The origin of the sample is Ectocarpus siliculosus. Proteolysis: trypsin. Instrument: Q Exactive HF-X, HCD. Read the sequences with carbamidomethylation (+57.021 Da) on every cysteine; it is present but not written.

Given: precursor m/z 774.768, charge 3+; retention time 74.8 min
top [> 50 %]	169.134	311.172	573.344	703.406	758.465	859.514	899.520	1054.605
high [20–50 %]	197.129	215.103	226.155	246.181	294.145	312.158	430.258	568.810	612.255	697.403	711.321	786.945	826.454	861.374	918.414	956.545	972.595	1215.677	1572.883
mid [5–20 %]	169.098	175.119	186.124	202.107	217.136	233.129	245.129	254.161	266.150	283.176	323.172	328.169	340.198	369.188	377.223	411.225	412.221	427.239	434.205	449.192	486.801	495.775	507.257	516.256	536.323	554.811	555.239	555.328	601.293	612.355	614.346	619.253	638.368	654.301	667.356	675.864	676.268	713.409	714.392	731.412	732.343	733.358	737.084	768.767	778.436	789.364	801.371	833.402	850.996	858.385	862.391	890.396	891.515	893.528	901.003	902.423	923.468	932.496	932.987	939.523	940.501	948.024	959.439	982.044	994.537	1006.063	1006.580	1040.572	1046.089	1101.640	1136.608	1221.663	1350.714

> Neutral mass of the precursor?
2321.282 Da, the result of (m/z minus 1.00728) times 3.

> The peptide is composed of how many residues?
The peptide is 21 residues long.

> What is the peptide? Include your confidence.
[Acetyl]-ATPVNPKPFLNELTGKPVMVK
Estimated probability: 99%
Close rivals: none

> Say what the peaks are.
169.134 is internal PV-CO | 186.124 is internal GK | 197.129 is internal PV | 215.103 is b(2) | 217.136 is internal PF-CO | 226.155 is internal PK | 245.129 is internal PF | 246.181 is y(2) | 283.176 is internal GKP | 294.145 is b(3)-H2O | 311.172 is internal PVN | 312.158 is b(3) | 328.169 is internal PVM | 340.198 is internal NPK | 377.223 is y(3) | 411.225 is b(4) | 412.221 is internal TPVN | 427.239 is internal PVMV | 430.258 is y(8) 2+ | 486.801 is y(9) 2+ | 507.257 is b(5)-H2O | 536.323 is internal PVNPK | 573.344 is y(5) | 667.356 is b(12)-NH3 2+ | 675.864 is b(12) 2+ | 697.403 is internal PKPFLN | 703.406 is y(19) 3+ | 737.084 is y(20) 3+ | 758.465 is y(7) | 768.767 is parent-H2O 3+ | 778.436 is y(14)-NH3 2+ | 786.945 is y(14) 2+ | 850.996 is y(15) 2+ | 859.514 is y(8) | 899.520 is y(16) 2+ | 948.024 is y(17)-NH3 2+ | 956.545 is y(17) 2+ | 972.595 is y(9) | 994.537 is b(9) | 1006.063 is y(18) 2+ | 1046.089 is y(19)-NH3 2+ | 1054.605 is y(19) 2+ | 1101.640 is y(10) | 1215.677 is y(11) | 1221.663 is b(11) | 1350.714 is b(12) | 1572.883 is y(14)